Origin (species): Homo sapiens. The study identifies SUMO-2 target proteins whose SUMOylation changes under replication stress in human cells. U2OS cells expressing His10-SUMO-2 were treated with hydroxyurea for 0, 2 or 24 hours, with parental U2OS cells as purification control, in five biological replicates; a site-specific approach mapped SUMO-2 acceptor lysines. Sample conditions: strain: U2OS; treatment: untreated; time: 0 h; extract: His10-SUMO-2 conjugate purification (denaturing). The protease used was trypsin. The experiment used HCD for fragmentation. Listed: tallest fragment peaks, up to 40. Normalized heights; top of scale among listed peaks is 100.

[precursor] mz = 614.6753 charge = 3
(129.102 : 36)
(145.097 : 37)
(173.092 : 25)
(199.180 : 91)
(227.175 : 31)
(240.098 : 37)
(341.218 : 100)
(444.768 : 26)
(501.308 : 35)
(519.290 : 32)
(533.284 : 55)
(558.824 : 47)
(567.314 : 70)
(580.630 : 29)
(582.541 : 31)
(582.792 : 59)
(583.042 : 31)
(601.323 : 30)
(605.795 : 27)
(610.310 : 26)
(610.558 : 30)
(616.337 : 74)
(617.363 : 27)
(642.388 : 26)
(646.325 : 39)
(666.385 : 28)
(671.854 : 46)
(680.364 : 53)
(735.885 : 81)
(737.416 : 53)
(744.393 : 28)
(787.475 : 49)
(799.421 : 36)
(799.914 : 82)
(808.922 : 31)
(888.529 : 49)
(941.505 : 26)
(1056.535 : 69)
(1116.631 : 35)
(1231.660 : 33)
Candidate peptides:
1. LLQQQN[+0.9840]DITGLSRQVK (99%)
PTMs: deamidation on N6 | Mass error: +1.8 ppm | Intensity explained: 49% | Bonds covered: 9 of 15 | Species: Homo sapiens
Assignments: y5 at 617.363, y7 at 787.475, y8 at 888.529, y8(2+) at 444.768, y9(2+) at 501.308, y10 at 1116.631, y10(2+) at 558.824, y11 at 1231.660, y11(2+) at 616.337, y12(2+) at 680.364, y13(2+) at 744.393, b2 at 227.175, y1-H2O at 129.102, y12-NH3(2+) at 671.854, y13-NH3(2+) at 735.885, y14-H2O(2+) at 799.421, y14-NH3(2+) at 799.914, a2 at 199.180